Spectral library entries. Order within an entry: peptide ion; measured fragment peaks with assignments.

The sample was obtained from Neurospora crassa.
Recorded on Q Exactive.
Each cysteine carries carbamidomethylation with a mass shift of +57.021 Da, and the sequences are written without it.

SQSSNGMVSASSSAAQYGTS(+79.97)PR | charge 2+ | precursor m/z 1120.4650
#1 peak 105.066 9
#2 peak 112.051 56
#3 peak 129.103 5
#4 peak 136.062 77
#5 peak 152.057 70
#6 peak 175.119 25 [y1]
#7 peak 199.072 5 [b2-NH3]
#8 peak 216.098 35 [b2]
#9 peak 259.102 5 [internal-SNG]
#10 peak 272.172 100 [y2]
#11 peak 285.118 6 [b3-H2O]
#12 peak 302.681 22
#13 peak 302.724 25
#14 peak 312.049 25
#15 peak 329.191 5
#16 peak 330.060 8
#17 peak 340.919 5
#18 peak 341.192 7 [y3-H3PO4]
#19 peak 346.138 5 [internal-SSNG]
#20 peak 439.166 5 [y3]
#21 peak 442.139 5
#22 peak 442.249 6
#23 peak 457.172 5
#24 peak 499.266 16 [y5-H3PO4]
#25 peak 543.215 6 [b6-H2O]
#26 peak 544.203 9 [b6-NH3]
#27 peak 597.244 7 [y5]
#28 peak 618.302 6
#29 peak 647.264 5
#30 peak 662.321 8 [y6-H3PO4]
#31 peak 694.351 8
#32 peak 773.327 5 [b8-H2O]
#33 peak 1019.477 5
#34 peak 1022.462 5
#35 peak 1062.481 5
#36 peak 1193.556 6 [y12-H3PO4]
#37 peak 1264.607 5
#38 peak 1307.609 6
#39 peak 1351.631 9 [y14-H3PO4]
#40 peak 1450.632 8
Conf.: near certain, 99%